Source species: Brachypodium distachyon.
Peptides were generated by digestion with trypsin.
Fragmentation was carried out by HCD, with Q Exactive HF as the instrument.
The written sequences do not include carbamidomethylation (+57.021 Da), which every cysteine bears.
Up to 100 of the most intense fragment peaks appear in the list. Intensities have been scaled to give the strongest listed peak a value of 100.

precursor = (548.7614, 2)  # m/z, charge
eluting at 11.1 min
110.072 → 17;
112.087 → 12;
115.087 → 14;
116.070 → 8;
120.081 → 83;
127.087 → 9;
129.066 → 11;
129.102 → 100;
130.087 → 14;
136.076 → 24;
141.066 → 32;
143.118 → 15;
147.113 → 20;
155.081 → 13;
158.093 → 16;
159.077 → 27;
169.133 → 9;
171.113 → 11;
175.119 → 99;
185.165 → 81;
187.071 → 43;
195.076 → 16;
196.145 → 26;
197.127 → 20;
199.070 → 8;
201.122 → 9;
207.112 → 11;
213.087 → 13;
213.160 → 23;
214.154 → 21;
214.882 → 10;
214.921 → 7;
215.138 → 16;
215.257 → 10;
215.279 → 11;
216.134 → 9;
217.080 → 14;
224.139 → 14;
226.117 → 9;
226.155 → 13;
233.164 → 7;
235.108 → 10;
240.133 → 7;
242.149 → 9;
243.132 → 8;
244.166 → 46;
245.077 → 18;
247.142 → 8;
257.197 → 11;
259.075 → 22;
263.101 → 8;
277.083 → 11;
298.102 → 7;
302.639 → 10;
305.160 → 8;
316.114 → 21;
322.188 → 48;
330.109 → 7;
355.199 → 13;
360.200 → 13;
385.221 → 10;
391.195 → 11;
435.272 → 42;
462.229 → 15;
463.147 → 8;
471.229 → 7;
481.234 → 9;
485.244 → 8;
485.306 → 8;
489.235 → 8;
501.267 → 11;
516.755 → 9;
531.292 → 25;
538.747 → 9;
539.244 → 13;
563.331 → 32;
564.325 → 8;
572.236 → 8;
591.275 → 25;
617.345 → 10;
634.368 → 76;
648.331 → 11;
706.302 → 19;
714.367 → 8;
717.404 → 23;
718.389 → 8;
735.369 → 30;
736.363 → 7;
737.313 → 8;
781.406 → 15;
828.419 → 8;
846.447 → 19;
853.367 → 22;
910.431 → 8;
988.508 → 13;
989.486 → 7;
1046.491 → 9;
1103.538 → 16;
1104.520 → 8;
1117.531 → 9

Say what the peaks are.
175.119 y1+, 322.188 y2+, 435.272 y3+, 563.331 y4+, 634.368 y5+, 781.406 y6+, 187.071 b2+, 316.114 b3+, 463.147 b4+, 158.093 y1-NH3+, 305.160 y2-NH3+, 617.345 y5-NH3+, 717.404 y6-CH4SO+, 846.447 y7-CH4SO+, 298.102 b3-H2O+, 159.077 a2+, 112.087 imm R-NH3, 120.081 imm F

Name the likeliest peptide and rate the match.
ADEM[Oxidation]AQIFR, 99%

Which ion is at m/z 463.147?
The peak at m/z 463.147 is the ion b4+, which here means the first 4 residues (ADEM), charge 1+.